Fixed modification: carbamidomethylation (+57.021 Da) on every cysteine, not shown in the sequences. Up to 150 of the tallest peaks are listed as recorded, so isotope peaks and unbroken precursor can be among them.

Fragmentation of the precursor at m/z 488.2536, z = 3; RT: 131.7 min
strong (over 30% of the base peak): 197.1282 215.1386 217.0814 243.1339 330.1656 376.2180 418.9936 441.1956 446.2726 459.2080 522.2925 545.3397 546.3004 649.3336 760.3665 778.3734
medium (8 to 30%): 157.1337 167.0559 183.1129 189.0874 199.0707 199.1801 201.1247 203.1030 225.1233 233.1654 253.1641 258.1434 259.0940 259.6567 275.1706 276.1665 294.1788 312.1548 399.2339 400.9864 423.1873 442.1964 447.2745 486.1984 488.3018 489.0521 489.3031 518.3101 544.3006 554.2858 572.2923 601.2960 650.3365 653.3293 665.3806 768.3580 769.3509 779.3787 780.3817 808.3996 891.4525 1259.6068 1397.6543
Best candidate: ELSEIIECLTQK
P(correct): 0.99
Molecular formula: C62H107N15O23S; Intensity explained: 41%; Bonds covered: 8 of 11; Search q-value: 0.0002; Measured neutral mass: 1461.739 Da
Assignments: 215.1386 (a2) | 225.1233 (b2-H2O) | 243.1339 (b2) | 258.1434 (y2-NH3) | 275.1706 (y2) | 312.1548 (b3-H2O) | 330.1656 (b3) | 376.2180 (y3) | 441.1956 (b4-H2O) | 442.1964 (b4-H2O isotope) | 459.2080 (b4) | 544.3006 (a5) | 554.2858 (b5-H2O) | 572.2923 (b5) | 649.3336 (y5) | 650.3365 (y5 isotope) | 760.3665 (y6-H2O) | 778.3734 (y6) | 779.3787 (y6 isotope) | 780.3817 (y6 2nd isotope) | 891.4525 (y7)
Likely also present: IREFFDMDLFK [z=3] - 294.1788 (y2) | 399.2339 (b3) | 522.2925 (y4) | 546.3004 (b4) | 653.3293 (y5) | 768.3580 (y6) | 808.3996 (b6)

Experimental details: Origin (species): Aquifex aeolicus. The sample: strain: VF5; material: cells; medium: SME mineral medium with H2/CO2 and thiosulfate; time: late exponential phase; extract: soluble fraction. Enzyme used for proteolysis: trypsin. Mass spectrometer: Q Exactive. Fragmentation method: HCD.